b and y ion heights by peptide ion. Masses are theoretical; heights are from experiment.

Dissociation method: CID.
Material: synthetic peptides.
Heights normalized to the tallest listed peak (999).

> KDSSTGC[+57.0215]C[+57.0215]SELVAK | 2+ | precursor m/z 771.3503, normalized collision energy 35
#1 mz = 218.150 height = 70 assignment = y2
#2 mz = 244.129 height = 70 assignment = b2
#3 mz = 317.218 height = 170 assignment = y3
#4 mz = 331.161 height = 80 assignment = b3
#5 mz = 418.193 height = 30 assignment = b4
#6 mz = 430.302 height = 290 assignment = y4
#7 mz = 448.665 height = 30 assignment = b8++
#8 mz = 483.723 height = 100 assignment = y8++
#9 mz = 519.241 height = 80 assignment = b5
#10 mz = 556.703 height = 40 assignment = b10++
#11 mz = 559.345 height = 80 assignment = y5
#12 mz = 562.757 height = 20 assignment = y10++
#13 mz = 576.262 height = 70 assignment = b6
#14 mz = 606.273 height = 30 assignment = y11++
#15 mz = 613.245 height = 130 assignment = b11++
#16 mz = 646.377 height = 170 assignment = y6
#17 mz = 649.789 height = 30 assignment = y12++
#18 mz = 662.779 height = 50 assignment = b12++
#19 mz = 698.298 height = 60 assignment = b13++
#20 mz = 707.303 height = 70 assignment = y13++
#21 mz = 736.293 height = 180 assignment = b7
#22 mz = 806.408 height = 300 assignment = y7
#23 mz = 896.324 height = 110 assignment = b8
#24 mz = 966.438 height = 230 assignment = y8
#25 mz = 983.356 height = 60 assignment = b9
#26 mz = 1023.460 height = 739 assignment = y9
#27 mz = 1112.398 height = 460 assignment = b10
#28 mz = 1124.507 height = 430 assignment = y10
#29 mz = 1211.539 height = 240 assignment = y11
#30 mz = 1225.482 height = 519 assignment = b11
#31 mz = 1298.572 height = 609 assignment = y12
#32 mz = 1324.551 height = 999 assignment = b12
#33 mz = 1395.588 height = 519 assignment = b13
#34 mz = 1413.599 height = 699 assignment = y13

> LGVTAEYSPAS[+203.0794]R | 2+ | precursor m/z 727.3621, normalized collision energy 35
#1 mz = 270.181 height = 60 assignment = b3
#2 mz = 371.229 height = 160 assignment = b4
#3 mz = 442.266 height = 340 assignment = b5
#4 mz = 465.230 height = 50 assignment = y2
#5 mz = 536.267 height = 30 assignment = y3
#6 mz = 571.309 height = 559 assignment = b6
#7 mz = 592.775 height = 70 assignment = y9++
#8 mz = 633.320 height = 719 assignment = y4
#9 mz = 642.309 height = 30 assignment = y10++
#10 mz = 670.820 height = 20 assignment = y11++
#11 mz = 720.352 height = 999 assignment = y5
#12 mz = 734.372 height = 280 assignment = b7
#13 mz = 821.404 height = 519 assignment = b8
#14 mz = 883.416 height = 799 assignment = y6
#15 mz = 918.457 height = 20 assignment = b9
#16 mz = 989.494 height = 40 assignment = b10
#17 mz = 1012.458 height = 619 assignment = y7
#18 mz = 1083.495 height = 270 assignment = y8
#19 mz = 1184.543 height = 110 assignment = y9
#20 mz = 1279.605 height = 20 assignment = b11

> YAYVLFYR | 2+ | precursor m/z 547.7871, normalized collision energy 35
#1 mz = 175.119 height = 130 assignment = y1
#2 mz = 235.108 height = 360 assignment = b2
#3 mz = 338.182 height = 190 assignment = y2
#4 mz = 398.171 height = 340 assignment = b3
#5 mz = 430.737 height = 150 assignment = y6++
#6 mz = 466.255 height = 50 assignment = y7++
#7 mz = 485.251 height = 609 assignment = y3
#8 mz = 497.239 height = 500 assignment = b4
#9 mz = 598.335 height = 969 assignment = y4
#10 mz = 610.324 height = 400 assignment = b5
#11 mz = 697.403 height = 450 assignment = y5
#12 mz = 757.392 height = 130 assignment = b6
#13 mz = 860.466 height = 999 assignment = y6
#14 mz = 920.455 height = 120 assignment = b7
#15 mz = 931.504 height = 60 assignment = y7

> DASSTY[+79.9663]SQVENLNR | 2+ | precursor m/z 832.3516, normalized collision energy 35
#1 mz = 274.103 height = 40 assignment = b3
#2 mz = 289.162 height = 190 assignment = y2
#3 mz = 361.135 height = 40 assignment = b4
#4 mz = 402.246 height = 170 assignment = y3
#5 mz = 462.183 height = 40 assignment = b5
#6 mz = 480.249 height = 50 assignment = y8++
#7 mz = 516.289 height = 789 assignment = y4
#8 mz = 601.764 height = 70 assignment = y9++
#9 mz = 645.331 height = 999 assignment = y5
#10 mz = 652.288 height = 140 assignment = y10++
#11 mz = 695.804 height = 420 assignment = y11++
#12 mz = 705.213 height = 280 assignment = b6
#13 mz = 739.320 height = 539 assignment = y12++
#14 mz = 744.400 height = 519 assignment = y6
#15 mz = 774.838 height = 140 assignment = y13++
#16 mz = 792.245 height = 200 assignment = b7
#17 mz = 872.458 height = 170 assignment = y7
#18 mz = 920.303 height = 180 assignment = b8
#19 mz = 959.490 height = 859 assignment = y8
#20 mz = 1019.372 height = 569 assignment = b9
#21 mz = 1148.414 height = 330 assignment = b10
#22 mz = 1202.520 height = 320 assignment = y9
#23 mz = 1262.457 height = 110 assignment = b11
#24 mz = 1303.568 height = 150 assignment = y10
#25 mz = 1375.541 height = 270 assignment = b12
#26 mz = 1390.600 height = 70 assignment = y11
#27 mz = 1489.584 height = 150 assignment = b13

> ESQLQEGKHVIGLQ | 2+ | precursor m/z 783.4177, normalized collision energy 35
#1 mz = 260.160 height = 30 assignment = y2
#2 mz = 317.182 height = 80 assignment = y3
#3 mz = 345.140 height = 60 assignment = b3
#4 mz = 430.266 height = 200 assignment = y4
#5 mz = 458.225 height = 70 assignment = b4
#6 mz = 519.254 height = 40 assignment = b9++
#7 mz = 529.334 height = 50 assignment = y5
#8 mz = 554.809 height = 100 assignment = y10++
#9 mz = 568.788 height = 200 assignment = b10++
#10 mz = 586.283 height = 50 assignment = b5
#11 mz = 611.351 height = 160 assignment = y11++
#12 mz = 625.330 height = 300 assignment = b11++
#13 mz = 653.841 height = 270 assignment = b12++
#14 mz = 666.393 height = 210 assignment = y6
#15 mz = 675.380 height = 70 assignment = y12++
#16 mz = 710.383 height = 999 assignment = b13++
#17 mz = 715.326 height = 90 assignment = b6
#18 mz = 718.896 height = 90 assignment = y13++
#19 mz = 772.347 height = 20 assignment = b7
#20 mz = 794.488 height = 30 assignment = y7
#21 mz = 851.510 height = 260 assignment = y8
#22 mz = 900.442 height = 30 assignment = b8
#23 mz = 980.552 height = 220 assignment = y9
#24 mz = 1037.501 height = 20 assignment = b9
#25 mz = 1108.611 height = 90 assignment = y10
#26 mz = 1136.569 height = 370 assignment = b10
#27 mz = 1221.695 height = 60 assignment = y11
#28 mz = 1249.654 height = 360 assignment = b11
#29 mz = 1306.675 height = 40 assignment = b12
#30 mz = 1419.759 height = 50 assignment = b13

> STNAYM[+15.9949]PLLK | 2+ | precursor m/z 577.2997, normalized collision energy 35
#1 mz = 189.087 height = 50 assignment = b2
#2 mz = 260.197 height = 50 assignment = y2
#3 mz = 303.130 height = 70 assignment = b3
#4 mz = 374.167 height = 450 assignment = b4
#5 mz = 390.720 height = 20 assignment = y6++
#6 mz = 426.238 height = 20 assignment = y7++
#7 mz = 470.334 height = 350 assignment = y4
#8 mz = 483.260 height = 999 assignment = y8++
#9 mz = 533.784 height = 30 assignment = y9++
#10 mz = 537.230 height = 150 assignment = b5
#11 mz = 617.369 height = 320 assignment = y5
#12 mz = 684.266 height = 160 assignment = b6
#13 mz = 780.432 height = 919 assignment = y6
#14 mz = 781.319 height = 330 assignment = b7
#15 mz = 851.470 height = 290 assignment = y7
#16 mz = 894.403 height = 30 assignment = b8
#17 mz = 965.512 height = 300 assignment = y8
#18 mz = 1007.487 height = 190 assignment = b9

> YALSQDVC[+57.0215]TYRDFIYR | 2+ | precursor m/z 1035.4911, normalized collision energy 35
#1 mz = 338.182 height = 20 assignment = y2
#2 mz = 348.192 height = 10 assignment = b3
#3 mz = 451.266 height = 30 assignment = y3
#4 mz = 563.282 height = 10 assignment = b5
#5 mz = 567.291 height = 10 assignment = y8++
#6 mz = 598.335 height = 509 assignment = y4
#7 mz = 647.306 height = 40 assignment = y9++
#8 mz = 678.309 height = 30 assignment = b6
#9 mz = 679.314 height = 30 assignment = b11++
#10 mz = 696.840 height = 999 assignment = y10++
#11 mz = 713.362 height = 120 assignment = y5
#12 mz = 736.827 height = 20 assignment = b12++
#13 mz = 754.354 height = 70 assignment = y11++
#14 mz = 777.378 height = 20 assignment = b7
#15 mz = 810.362 height = 20 assignment = b13++
#16 mz = 818.383 height = 40 assignment = y12++
#17 mz = 861.899 height = 50 assignment = y13++
#18 mz = 866.904 height = 10 assignment = b14++
#19 mz = 869.463 height = 20 assignment = y6
#20 mz = 918.441 height = 70 assignment = y14++
#21 mz = 937.408 height = 10 assignment = b8
#22 mz = 948.435 height = 30 assignment = b15++
#23 mz = 953.959 height = 20 assignment = y15++
#24 mz = 1133.574 height = 30 assignment = y8
#25 mz = 1293.604 height = 20 assignment = y9
#26 mz = 1357.620 height = 50 assignment = b11
#27 mz = 1392.673 height = 50 assignment = y10
#28 mz = 1472.647 height = 539 assignment = b12
#29 mz = 1619.716 height = 40 assignment = b13
#30 mz = 1732.800 height = 40 assignment = b14
#31 mz = 1895.863 height = 110 assignment = b15

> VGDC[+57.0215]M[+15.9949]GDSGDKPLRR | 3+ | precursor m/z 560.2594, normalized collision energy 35
#1 mz = 175.119 height = 40 assignment = y1
#2 mz = 271.182 height = 60 assignment = y4++
#3 mz = 272.124 height = 100 assignment = b3
#4 mz = 335.230 height = 539 assignment = y5++
#5 mz = 421.254 height = 10 assignment = y7++
#6 mz = 432.155 height = 30 assignment = b4
#7 mz = 444.304 height = 30 assignment = y3
#8 mz = 464.770 height = 599 assignment = y8++
#9 mz = 522.283 height = 50 assignment = y9++
#10 mz = 541.357 height = 120 assignment = y4
#11 mz = 550.794 height = 440 assignment = y10++
#12 mz = 579.190 height = 40 assignment = b5
#13 mz = 618.237 height = 10 assignment = b12++
#14 mz = 624.312 height = 210 assignment = y11++
#15 mz = 636.212 height = 20 assignment = b6
#16 mz = 669.452 height = 40 assignment = y5
#17 mz = 674.779 height = 20 assignment = b13++
#18 mz = 704.327 height = 270 assignment = y12++
#19 mz = 751.239 height = 140 assignment = b7
#20 mz = 752.830 height = 140 assignment = b14++
#21 mz = 761.840 height = 450 assignment = y13++
#22 mz = 784.479 height = 10 assignment = y6
#23 mz = 790.351 height = 999 assignment = y14++
#24 mz = 895.292 height = 20 assignment = b9
#25 mz = 928.532 height = 20 assignment = y8
#26 mz = 1010.319 height = 180 assignment = b10

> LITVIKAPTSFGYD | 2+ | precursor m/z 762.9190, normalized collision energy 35
#1 mz = 227.175 height = 50 assignment = b2
#2 mz = 297.108 height = 80 assignment = y2
#3 mz = 328.223 height = 70 assignment = b3
#4 mz = 354.130 height = 80 assignment = y3
#5 mz = 370.257 height = 30 assignment = b7++
#6 mz = 418.784 height = 10 assignment = b8++
#7 mz = 427.292 height = 270 assignment = b4
#8 mz = 469.308 height = 10 assignment = b9++
#9 mz = 501.198 height = 190 assignment = y4
#10 mz = 512.824 height = 100 assignment = b10++
#11 mz = 540.376 height = 519 assignment = b5
#12 mz = 549.777 height = 60 assignment = y10++
#13 mz = 586.358 height = 60 assignment = b11++
#14 mz = 588.230 height = 130 assignment = y5
#15 mz = 599.311 height = 30 assignment = y11++
#16 mz = 614.869 height = 210 assignment = b12++
#17 mz = 649.835 height = 310 assignment = y12++
#18 mz = 668.471 height = 320 assignment = b6
#19 mz = 689.278 height = 170 assignment = y6
#20 mz = 696.400 height = 609 assignment = b13++
#21 mz = 706.377 height = 260 assignment = y13++
#22 mz = 739.508 height = 779 assignment = b7
#23 mz = 786.330 height = 699 assignment = y7
#24 mz = 836.560 height = 70 assignment = b8
#25 mz = 857.368 height = 999 assignment = y8
#26 mz = 937.608 height = 220 assignment = b9
#27 mz = 985.463 height = 959 assignment = y9
#28 mz = 1024.640 height = 220 assignment = b10
#29 mz = 1098.547 height = 769 assignment = y10
#30 mz = 1171.708 height = 310 assignment = b11
#31 mz = 1197.615 height = 160 assignment = y11
#32 mz = 1228.730 height = 260 assignment = b12
#33 mz = 1298.663 height = 450 assignment = y12

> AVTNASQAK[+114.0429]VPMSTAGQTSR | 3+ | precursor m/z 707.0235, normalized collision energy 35
#1 mz = 262.151 height = 10 assignment = y2
#2 mz = 272.160 height = 20 assignment = b3
#3 mz = 360.685 height = 10 assignment = y7++
#4 mz = 363.199 height = 30 assignment = y3
#5 mz = 386.203 height = 20 assignment = b4
#6 mz = 457.241 height = 70 assignment = b5
#7 mz = 491.257 height = 50 assignment = y4
#8 mz = 493.257 height = 70 assignment = b9++
#9 mz = 518.248 height = 999 assignment = y10++
#10 mz = 542.791 height = 190 assignment = b10++
#11 mz = 544.273 height = 30 assignment = b6
#12 mz = 548.279 height = 310 assignment = y5
#13 mz = 567.782 height = 290 assignment = y11++
#14 mz = 591.317 height = 30 assignment = b11++
#15 mz = 619.316 height = 150 assignment = y6
#16 mz = 656.838 height = 70 assignment = b12++
#17 mz = 672.331 height = 90 assignment = b7
#18 mz = 688.851 height = 370 assignment = y12++
#19 mz = 700.354 height = 20 assignment = b13++
#20 mz = 720.363 height = 80 assignment = y7
#21 mz = 724.370 height = 90 assignment = y13++
#22 mz = 743.368 height = 60 assignment = b8
#23 mz = 750.877 height = 30 assignment = b14++
#24 mz = 786.396 height = 110 assignment = b15++
#25 mz = 788.399 height = 40 assignment = y14++
#26 mz = 807.396 height = 150 assignment = y8
#27 mz = 814.907 height = 30 assignment = b16++
#28 mz = 831.915 height = 220 assignment = y15++
#29 mz = 867.434 height = 50 assignment = y16++
#30 mz = 878.936 height = 20 assignment = b17++
#31 mz = 924.455 height = 90 assignment = y17++
#32 mz = 929.460 height = 50 assignment = b18++
#33 mz = 938.436 height = 40 assignment = y9
#34 mz = 972.976 height = 30 assignment = b19++
#35 mz = 974.979 height = 140 assignment = y18++
#36 mz = 985.506 height = 140 assignment = b9
#37 mz = 1035.489 height = 450 assignment = y10
#38 mz = 1084.575 height = 390 assignment = b10
#39 mz = 1134.557 height = 30 assignment = y11

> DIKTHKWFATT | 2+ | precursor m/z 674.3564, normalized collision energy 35
#1 mz = 221.113 height = 20 assignment = y2
#2 mz = 292.150 height = 10 assignment = y3
#3 mz = 357.213 height = 30 assignment = b3
#4 mz = 439.219 height = 20 assignment = y4
#5 mz = 458.261 height = 70 assignment = b4
#6 mz = 496.253 height = 30 assignment = y8++
#7 mz = 528.785 height = 100 assignment = b8++
#8 mz = 560.301 height = 430 assignment = y9++
#9 mz = 564.303 height = 420 assignment = b9++
#10 mz = 595.320 height = 110 assignment = b5
#11 mz = 614.827 height = 999 assignment = b10++
#12 mz = 616.843 height = 470 assignment = y10++
#13 mz = 625.298 height = 110 assignment = y5
#14 mz = 723.415 height = 140 assignment = b6
#15 mz = 753.393 height = 150 assignment = y6
#16 mz = 890.452 height = 220 assignment = y7
#17 mz = 909.494 height = 100 assignment = b7
#18 mz = 991.500 height = 260 assignment = y8
#19 mz = 1056.562 height = 100 assignment = b8
#20 mz = 1119.595 height = 30 assignment = y9
#21 mz = 1127.600 height = 100 assignment = b9

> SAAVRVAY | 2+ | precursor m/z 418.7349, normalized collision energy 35
#1 mz = 159.076 height = 310 assignment = b2
#2 mz = 182.081 height = 529 assignment = y1
#3 mz = 230.114 height = 160 assignment = b3
#4 mz = 253.118 height = 100 assignment = y2
#5 mz = 254.648 height = 10 assignment = y4++
#6 mz = 292.679 height = 20 assignment = b6++
#7 mz = 304.182 height = 20 assignment = y5++
#8 mz = 328.198 height = 140 assignment = b7++
#9 mz = 329.182 height = 190 assignment = b4
#10 mz = 339.700 height = 230 assignment = y6++
#11 mz = 352.187 height = 60 assignment = y3
#12 mz = 375.219 height = 30 assignment = y7++
#13 mz = 485.283 height = 90 assignment = b5
#14 mz = 508.288 height = 330 assignment = y4
#15 mz = 584.352 height = 120 assignment = b6
#16 mz = 607.356 height = 330 assignment = y5
#17 mz = 655.389 height = 859 assignment = b7
#18 mz = 678.393 height = 999 assignment = y6
#19 mz = 749.430 height = 20 assignment = y7